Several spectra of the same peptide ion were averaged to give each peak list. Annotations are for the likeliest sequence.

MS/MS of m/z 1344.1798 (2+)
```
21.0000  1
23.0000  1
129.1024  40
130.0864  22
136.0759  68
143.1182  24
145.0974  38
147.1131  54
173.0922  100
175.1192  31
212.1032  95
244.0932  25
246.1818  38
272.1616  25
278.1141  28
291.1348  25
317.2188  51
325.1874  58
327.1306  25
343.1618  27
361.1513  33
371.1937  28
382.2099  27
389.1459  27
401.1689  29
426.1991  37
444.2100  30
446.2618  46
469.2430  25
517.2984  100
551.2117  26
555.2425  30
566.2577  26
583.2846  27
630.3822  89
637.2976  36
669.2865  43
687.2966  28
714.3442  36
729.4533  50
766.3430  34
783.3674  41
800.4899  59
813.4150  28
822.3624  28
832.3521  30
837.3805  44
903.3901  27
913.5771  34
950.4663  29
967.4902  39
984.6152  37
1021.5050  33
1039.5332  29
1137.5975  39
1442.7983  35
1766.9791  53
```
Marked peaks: y1 at 147.1131, y2 at 246.1818, y3 at 317.2188, y4 at 446.2618, y5 at 517.2984, y6 at 630.3822, y7 at 729.4533, y8 at 800.4899, y9 at 913.5771, y10 at 984.6152, y15 at 1442.7983, y18 at 1766.9791, b2 at 173.0922, b3 at 272.1616, b5 at 444.2100, b8 at 687.2966, y1-H2O at 129.1024, y1-NH3 at 130.0864, b5-H2O at 426.1991, b6-H2O at 555.2425, b8-H2O at 669.2865, b9-H2O at 832.3521, b10-H2O at 903.3901, a2 at 145.0974, int PN at 212.1032, int EGG at 244.0932, int GGY at 278.1141, int PNL at 325.1874, int AVGD at 343.1618, int AEAV at 371.1937, int PNLG at 382.2099, int VGDE at 401.1689, int PNLGS at 469.2430, int PNLGSN at 583.2846, imm Y at 136.0759
Proposed peptides: {"TAVGDEGGYAPNLGSNAEALAVIAEAVK": 0.99}
Theoretical neutral mass: 2686.3450 Da
Intensity explained: 71%
Bonds covered: 16 of 27

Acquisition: Sample source (organism): Escherichia coli. MS/MS fragmentation: HCD.